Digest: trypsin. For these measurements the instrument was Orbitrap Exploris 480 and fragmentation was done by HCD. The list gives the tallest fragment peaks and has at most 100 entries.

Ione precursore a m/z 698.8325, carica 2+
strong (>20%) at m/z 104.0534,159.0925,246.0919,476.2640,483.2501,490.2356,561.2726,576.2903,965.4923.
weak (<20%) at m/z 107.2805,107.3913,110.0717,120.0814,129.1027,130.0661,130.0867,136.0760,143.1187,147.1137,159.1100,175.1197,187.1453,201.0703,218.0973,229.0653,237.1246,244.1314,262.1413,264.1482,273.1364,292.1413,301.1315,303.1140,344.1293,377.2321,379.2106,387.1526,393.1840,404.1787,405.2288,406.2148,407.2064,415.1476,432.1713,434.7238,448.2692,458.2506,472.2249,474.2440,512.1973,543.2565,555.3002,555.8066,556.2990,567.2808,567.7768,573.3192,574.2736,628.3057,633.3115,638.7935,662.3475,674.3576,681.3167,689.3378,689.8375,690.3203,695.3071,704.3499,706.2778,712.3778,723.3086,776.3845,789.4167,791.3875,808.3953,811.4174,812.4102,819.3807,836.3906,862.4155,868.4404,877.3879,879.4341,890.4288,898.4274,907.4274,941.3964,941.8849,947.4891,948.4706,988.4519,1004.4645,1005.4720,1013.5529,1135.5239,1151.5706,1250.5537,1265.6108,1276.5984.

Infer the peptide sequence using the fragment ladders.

The precursor appears at m/z 698.8325 with charge 2+; its neutral mass is 1395.650 Da.

With water plus a proton (19.018) as the starting point, the y ladder from the C-terminus reads:
y1 147.1137: +128.0959 = K
y2 262.1413: +115.0276 = D
y3 393.1840: +131.0427 = M
y4 490.2356: +97.0516 = P
y5 561.2726: +71.0370 = A
y6 674.3576: +113.0850 = L/I
y7 811.4174: +137.0598 = H
y8 868.4404: +57.0230 = G
y9 965.4923: +97.0519 = P
y10 1151.5706: +186.0783 = W
y11 1265.6108: +114.0402 = N
Last y -> MH+ (whole peptide): 131.05 = M

b series, N-terminal residue first, counted from a proton (1.007):
b2 246.0919: +245.0846 = tentatively M + N, order unknown
b3 432.1713: +186.0794 = W
b ion 723.3086: +291.1373 = tentatively Q + Y, order unknown
b ion 836.3906: +113.0820 = L/I
b ion 907.4274: +71.0368 = A
b ion 1135.5239: +228.0965 = tentatively D + L/I, or E + V, or M + P, or N + N, order unknown
b ion 1250.5537: +115.0298 = D
From the last b ion to the whole peptide (MH+ - H2O): 128.09 = K

It matches MNWPGHLAPMDK, which is 1395.643 Da by calculation. The masses do not tell L from I, so that choice is not read from the ladders.

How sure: 99%
Peaks accounted for: {"965.4923": "y9", "246.0919": "b2", "159.0925": "imm W", "490.2356": "y4", "476.2640": "internal PGHLA", "483.2501": "y9²⁺", "104.0534": "imm M", "576.2903": "y10²⁺", "561.2726": "y5", "262.1413": "y2", "567.7768": "y10-NH3²⁺", "147.1137": "y1", "868.4404": "y8", "907.4274": "b8", "432.1713": "b3", "129.1027": "y1-H2O", "674.3576": "y6", "1151.5706": "y10", "273.1364": "internal NW-CO", "811.4174": "y7", "836.3906": "b7", "130.0867": "y1-NH3", "405.2288": "internal PGHL", "229.0653": "b2-NH3", "723.3086": "b6", "292.1413": "internal PGH", "344.1293": "internal PMD", "690.3203": "p-NH3²⁺", "947.4891": "y9-H2O", "406.2148": "y7²⁺", "110.0717": "imm H", "808.3953": "a7", "633.3115": "y11²⁺", "301.1315": "internal NW", "415.1476": "b3-NH3", "695.3071": "a6", "472.2249": "y4-H2O", "1135.5239": "b10", "393.1840": "y3", "218.0973": "a2", "1265.6108": "y11", "404.1787": "a3", "948.4706": "y9-NH3", "879.4341": "a8", "1250.5537": "b11", "244.1314": "y2-H2O", "474.2440": "y9-H2O²⁺", "434.7238": "y8²⁺", "512.1973": "b4-NH3", "706.2778": "b6-NH3", "573.3192": "internal PGHLAP", "379.2106": "internal GHLA", "567.2808": "y10-H2O²⁺"}